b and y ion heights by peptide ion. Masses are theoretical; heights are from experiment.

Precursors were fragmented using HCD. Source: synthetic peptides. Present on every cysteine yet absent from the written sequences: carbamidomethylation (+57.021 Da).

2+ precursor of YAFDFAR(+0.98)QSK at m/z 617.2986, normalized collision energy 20
-----
mz=147.1128, i=5, ion=y1
mz=234.1448, i=6, ion=y2
mz=235.1077, i=65, ion=b2
mz=362.2034, i=8, ion=y3
mz=382.1761, i=16, ion=b3
mz=497.2031, i=14, ion=b4
mz=500.2484, i=100, ion=y8++
mz=519.2885, i=8, ion=y4
mz=535.7669, i=9, ion=y9++
mz=590.3256, i=24, ion=y5
mz=644.2715, i=8, ion=b5
mz=715.3086, i=4, ion=b6
mz=737.3940, i=15, ion=y6
mz=852.4210, i=39, ion=y7
mz=872.3937, i=1, ion=b7
mz=999.4894, i=58, ion=y8
mz=1070.5265, i=9, ion=y9
mz=1087.4844, i=1, ion=b9
-----

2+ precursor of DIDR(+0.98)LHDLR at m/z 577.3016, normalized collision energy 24
-----
mz=175.1190, i=8, ion=y1
mz=229.1183, i=11, ion=b2
mz=288.2030, i=100, ion=y2
mz=344.1452, i=9, ion=b3
mz=403.2299, i=17, ion=y3
mz=405.7327, i=12, ion=y6++
mz=463.2462, i=30, ion=y7++
mz=501.2303, i=8, ion=b4
mz=519.7881, i=16, ion=y8++
mz=540.2889, i=39, ion=y4
mz=614.3144, i=4, ion=b5
mz=653.3729, i=33, ion=y5
mz=751.3734, i=8, ion=b6
mz=810.4581, i=3, ion=y6
mz=866.4003, i=39, ion=b7
mz=925.4850, i=13, ion=y7
mz=979.4843, i=3, ion=b8
-----

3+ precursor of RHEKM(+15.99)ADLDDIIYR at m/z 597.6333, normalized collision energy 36
-----
mz=175.1190, i=46, ion=y1
mz=276.1561, i=11, ion=b4++
mz=294.1673, i=13, ion=b2
mz=338.1823, i=39, ion=y2
mz=349.6738, i=7, ion=b5++
mz=385.1923, i=11, ion=b6++
mz=423.2099, i=15, ion=b3
mz=442.7058, i=25, ion=b7++
mz=451.2664, i=97, ion=y3
mz=499.2478, i=2, ion=b8++
mz=551.3049, i=31, ion=b4
mz=556.7613, i=3, ion=b9++
mz=564.3504, i=100, ion=y4
mz=614.2748, i=8, ion=b10++
mz=679.3774, i=97, ion=y5
mz=749.3663, i=3, ion=y12++
mz=794.4043, i=70, ion=y6
mz=884.4043, i=2, ion=b7
mz=907.4883, i=41, ion=y7
mz=1022.5153, i=19, ion=y8
mz=1093.5524, i=18, ion=y9
-----

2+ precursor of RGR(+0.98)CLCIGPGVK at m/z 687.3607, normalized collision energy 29
-----
mz=147.1128, i=44, ion=y1
mz=246.1812, i=17, ion=y2
mz=303.2027, i=3, ion=y3
mz=371.2150, i=3, ion=b3
mz=400.2554, i=62, ion=y4
mz=402.6838, i=5, ion=b6++
mz=457.2769, i=76, ion=y5
mz=487.7366, i=16, ion=b8++
mz=531.2456, i=3, ion=b4
mz=536.2629, i=6, ion=b9++
mz=564.7737, i=15, ion=b10++
mz=570.3610, i=10, ion=y6
mz=614.3079, i=10, ion=b11++
mz=644.3297, i=18, ion=b5
mz=730.3916, i=5, ion=y7
mz=804.3604, i=26, ion=b6
mz=843.4757, i=4, ion=y8
mz=917.4444, i=85, ion=b7
mz=974.4659, i=100, ion=b8
mz=1003.5063, i=10, ion=y9
mz=1128.5400, i=52, ion=b10
mz=1217.6129, i=5, ion=y11
mz=1227.6085, i=56, ion=b11
-----

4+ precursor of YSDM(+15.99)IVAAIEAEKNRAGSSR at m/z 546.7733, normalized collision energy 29
-----
mz=251.1026, i=16, ion=b2
mz=359.1916, i=5, ion=y10+++
mz=366.1296, i=5, ion=b3
mz=374.1964, i=3, ion=y7++
mz=402.2058, i=6, ion=y11+++
mz=438.2439, i=9, ion=y8++
mz=439.9005, i=13, ion=y12+++
mz=463.5795, i=11, ion=y13+++
mz=477.2416, i=2, ion=y5
mz=487.2586, i=19, ion=y14+++
mz=502.7652, i=12, ion=y9++
mz=513.1650, i=7, ion=b4
mz=520.2814, i=27, ion=y15+++
mz=538.2838, i=48, ion=y10++
mz=557.9761, i=16, ion=y16+++
mz=602.8051, i=75, ion=y11++
mz=606.9879, i=16, ion=y17+++
mz=626.2490, i=10, ion=b5
mz=645.3302, i=34, ion=y18+++
mz=659.3471, i=34, ion=y12++
mz=674.3409, i=39, ion=y19+++
mz=694.8657, i=50, ion=y13++
mz=725.3174, i=6, ion=b6
mz=730.3842, i=100, ion=y14++
mz=779.9185, i=67, ion=y15++
mz=796.3546, i=7, ion=b7
mz=836.4604, i=30, ion=y16++
mz=867.3917, i=9, ion=b8
mz=909.9781, i=1, ion=y17++
mz=980.4758, i=1, ion=b9
-----

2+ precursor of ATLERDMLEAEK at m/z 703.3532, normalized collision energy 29
-----
mz=147.1128, i=55, ion=y1
mz=173.0921, i=9, ion=b2
mz=276.1554, i=28, ion=y2
mz=347.1925, i=52, ion=y3
mz=476.2351, i=21, ion=y4
mz=496.2475, i=10, ion=y8++
mz=530.2606, i=21, ion=b9++
mz=565.7792, i=7, ion=b10++
mz=589.3192, i=4, ion=y5
mz=617.3108, i=8, ion=y10++
mz=667.8347, i=6, ion=y11++
mz=686.3468, i=21, ion=b6
mz=720.3597, i=11, ion=y6
mz=817.3873, i=20, ion=b7
mz=835.3866, i=3, ion=y7
mz=930.4713, i=44, ion=b8
mz=991.4877, i=4, ion=y8
mz=1059.5139, i=96, ion=b9
mz=1120.5303, i=3, ion=y9
mz=1130.5510, i=72, ion=b10
mz=1233.6144, i=4, ion=y10
mz=1259.5936, i=100, ion=b11
-----

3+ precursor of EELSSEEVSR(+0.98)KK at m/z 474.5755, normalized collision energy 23
-----
mz=147.1128, i=2, ion=y1
mz=259.0925, i=5, ion=b2
mz=275.2078, i=4, ion=y2
mz=309.7003, i=1, ion=y5++
mz=374.2216, i=3, ion=y6++
mz=438.7429, i=5, ion=y7++
mz=482.2589, i=33, ion=y8++
mz=519.3250, i=3, ion=y4
mz=525.7749, i=100, ion=y9++
mz=582.3170, i=47, ion=y10++
mz=618.3933, i=2, ion=y5
mz=646.8383, i=2, ion=y11++
mz=747.4359, i=1, ion=y6
mz=876.4785, i=1, ion=y7
-----